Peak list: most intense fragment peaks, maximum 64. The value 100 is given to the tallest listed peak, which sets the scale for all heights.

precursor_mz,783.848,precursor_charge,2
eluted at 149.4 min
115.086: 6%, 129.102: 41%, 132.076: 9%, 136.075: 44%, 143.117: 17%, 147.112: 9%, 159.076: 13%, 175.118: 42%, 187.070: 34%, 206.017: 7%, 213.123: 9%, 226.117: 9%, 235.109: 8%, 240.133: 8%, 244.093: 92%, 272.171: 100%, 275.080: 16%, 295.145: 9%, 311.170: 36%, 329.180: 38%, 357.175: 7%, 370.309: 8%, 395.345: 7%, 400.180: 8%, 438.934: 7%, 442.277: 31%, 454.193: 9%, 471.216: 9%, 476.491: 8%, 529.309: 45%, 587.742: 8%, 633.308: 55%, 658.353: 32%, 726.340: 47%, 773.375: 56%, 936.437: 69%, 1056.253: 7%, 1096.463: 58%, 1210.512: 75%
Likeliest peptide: ADGLNC[Carbamidomethyl]YDESGLPR
Match probability: 99%
Competing matches: n/a
Theoretical neutral mass: 1565.6780 Da; Cleavages seen: 11 of 13; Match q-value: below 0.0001; Measured neutral mass: 1565.681 Da
Fragment annotation:
115.086: 6% = ?, 129.102: 41% = ?, 132.076: 9% = ?, 136.075: 44% = Imm-Y, 143.117: 17% = ?, 147.112: 9% = ?, 159.076: 13% = a2, 175.118: 42% = y1, 187.070: 34% = b2, 206.017: 7% = ?, 213.123: 9% = ?, 226.117: 9% = ?, 235.109: 8% = ?, 240.133: 8% = ?, 244.093: 92% = b3, 272.171: 100% = y2, 275.080: 16% = internal-NC[Carbamidomethyl], 295.145: 9% = ?, 311.170: 36% = ?, 329.180: 38% = a4, 357.175: 7% = b4, 370.309: 8% = ?, 395.345: 7% = ?, 400.180: 8% = internal-DGLN, 438.934: 7% = ?, 442.277: 31% = y4, 454.193: 9% = b5-NH3, 471.216: 9% = b5, 476.491: 8% = ?, 529.309: 45% = y5, 587.742: 8% = ?, 633.308: 55% = ?, 658.353: 32% = y6, 726.340: 47% = ?, 773.375: 56% = y7, 936.437: 69% = y8, 1056.253: 7% = ?, 1096.463: 58% = y9, 1210.512: 75% = y10

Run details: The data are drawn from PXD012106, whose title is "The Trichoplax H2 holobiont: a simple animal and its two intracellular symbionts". Biological source: Trichoplax sp. H2. Conditions of this sample: material: whole animals. Protease: trypsin. Fragment spectra were generated by HCD and measured on Q Exactive.